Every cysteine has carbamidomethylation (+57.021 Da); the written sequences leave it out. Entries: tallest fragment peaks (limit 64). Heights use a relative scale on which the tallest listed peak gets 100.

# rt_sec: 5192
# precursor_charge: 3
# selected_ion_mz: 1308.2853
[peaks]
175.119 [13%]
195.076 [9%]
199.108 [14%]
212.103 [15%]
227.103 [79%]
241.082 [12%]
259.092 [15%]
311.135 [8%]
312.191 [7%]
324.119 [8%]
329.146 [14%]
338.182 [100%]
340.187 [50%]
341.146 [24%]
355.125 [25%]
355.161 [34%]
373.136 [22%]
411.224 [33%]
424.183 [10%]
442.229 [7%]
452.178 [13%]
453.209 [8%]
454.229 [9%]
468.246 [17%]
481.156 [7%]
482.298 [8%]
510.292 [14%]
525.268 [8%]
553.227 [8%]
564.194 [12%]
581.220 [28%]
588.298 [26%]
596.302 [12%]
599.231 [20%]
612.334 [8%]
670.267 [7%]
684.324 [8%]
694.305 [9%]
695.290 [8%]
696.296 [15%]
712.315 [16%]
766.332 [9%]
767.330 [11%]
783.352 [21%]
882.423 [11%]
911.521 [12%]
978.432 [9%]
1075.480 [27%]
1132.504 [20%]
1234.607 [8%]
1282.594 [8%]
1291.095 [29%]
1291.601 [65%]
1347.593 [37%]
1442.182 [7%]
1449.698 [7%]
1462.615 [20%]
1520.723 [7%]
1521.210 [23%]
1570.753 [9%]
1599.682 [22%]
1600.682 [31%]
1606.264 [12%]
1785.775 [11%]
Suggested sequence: EENPEIAVSASTIPEQ[Deamidated]IQSLSVHDSQGPPNANEDYR
Conf.: 50%
Alternative assignments: EENPEIAVSASTIPEQIQ[Deamidated]SLSVHDSQGPPNANEDYR [50%]
Too few site-determining ions to place the modification firmly.
Protein match: STE20/SPS1-related proline-alanine-rich protein kinase (STK39, Q9UEW8) | Taxon: Homo sapiens | Neutral mass: 3921.834 Da
Explained peaks (top candidate): y1 (175.119) | y2 (338.182) | y3 (453.209) | y5 (696.296) | y6 (767.330) | y8 (978.432) | y9 (1075.480) | y10 (1132.504) | y12 (1347.593) | y13 (1462.615) | y14 (1599.682) | y16 (1785.775) | y23++ (1291.601) | y26++ (1442.182) | y28++ (1521.210) | y29++ (1570.753) | y30++ (1606.264) | b2 (259.092) | b3 (373.136) | b5 (599.231) | b6 (712.315) | b7 (783.352) | b8 (882.423) | y23-H2O++ (1282.594) | b2-H2O (241.082) | b3-H2O (355.125) | b4-H2O (452.178) | b5-H2O (581.220) | b6-H2O (694.305) | b6-NH3 (695.290) | b7-NH3 (766.332) | a6 (684.324) | internal PE-CO (199.108) | internal NP (212.103) | internal PE (227.103) | internal TIP (312.191) | internal PEI (340.187) | internal ENP (341.146) | internal PEIA (411.224) | internal NPEI (454.229) | internal PEIAV (510.292) | y14 13C (1600.682)

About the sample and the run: Biological source: Homo sapiens. Recorded for this sample: clinical group: histologically normal; time: fetal; material: brain; extract: basic reversed-phase peptide fractionation; method: basic reversed-phase fractionation, LTQ Orbitrap Elite; fraction: 04. Cleaved with trypsin. Ion dissociation was performed by HCD.